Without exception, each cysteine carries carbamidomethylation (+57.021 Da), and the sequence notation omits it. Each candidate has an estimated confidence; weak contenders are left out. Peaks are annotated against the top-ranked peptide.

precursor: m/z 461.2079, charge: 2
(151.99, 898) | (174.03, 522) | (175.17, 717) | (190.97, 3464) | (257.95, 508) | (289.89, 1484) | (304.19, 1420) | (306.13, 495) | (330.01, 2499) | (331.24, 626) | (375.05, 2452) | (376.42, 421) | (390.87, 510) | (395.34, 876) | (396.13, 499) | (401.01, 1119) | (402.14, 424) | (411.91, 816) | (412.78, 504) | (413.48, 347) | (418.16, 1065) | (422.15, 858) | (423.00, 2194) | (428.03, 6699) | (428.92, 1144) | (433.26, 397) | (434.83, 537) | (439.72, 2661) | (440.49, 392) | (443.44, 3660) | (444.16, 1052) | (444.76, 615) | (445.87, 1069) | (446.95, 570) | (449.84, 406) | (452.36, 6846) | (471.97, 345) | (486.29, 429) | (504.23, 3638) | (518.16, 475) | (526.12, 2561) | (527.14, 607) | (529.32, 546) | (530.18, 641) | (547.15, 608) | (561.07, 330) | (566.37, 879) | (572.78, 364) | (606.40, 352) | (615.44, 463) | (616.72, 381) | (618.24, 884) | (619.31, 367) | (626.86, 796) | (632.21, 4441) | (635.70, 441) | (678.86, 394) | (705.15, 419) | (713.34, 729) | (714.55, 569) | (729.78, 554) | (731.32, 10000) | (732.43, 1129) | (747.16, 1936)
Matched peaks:
- 175.17: y1
- 304.19: y2
- 375.05: y3
- 504.23: y4
- 632.21: y5
- 731.32: y6
- 190.97: b1
- 418.16: b3
- 547.15: b4
- 618.24: b5
- 747.16: b6
- 713.34: y6-H2O
- 401.01: b3-NH3
- 530.18: b4-NH3
- 452.36: p-H2O++
- 402.14: b3-NH3 13C
- 619.31: b5 13C
- 732.43: y6 13C
Ranked matches: {"(+43.01)-M(+15.99)VQEAER": "90%"}
PTMs: carbamylation on the N-terminus and oxidation on M1
Calculated monoisotopic mass: 920.4022 Da
Intensity explained: 49%
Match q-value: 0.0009
Neutral mass: 920.401 Da

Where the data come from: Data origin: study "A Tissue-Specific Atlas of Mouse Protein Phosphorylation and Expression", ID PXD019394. Organism: Mus musculus. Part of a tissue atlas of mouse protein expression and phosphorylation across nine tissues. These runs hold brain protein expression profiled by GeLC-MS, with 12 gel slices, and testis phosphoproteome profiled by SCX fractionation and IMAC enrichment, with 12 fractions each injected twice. Conditions of this sample: run type: fraction series; material: testis; extract: phosphopeptides, SCX-IMAC enrichment; fraction: 3. Enzymatic digestion was performed using trypsin. Instrument = LTQ Orbitrap; fragmentation = CID. Fragment m/z values are accurate only to about 0.5.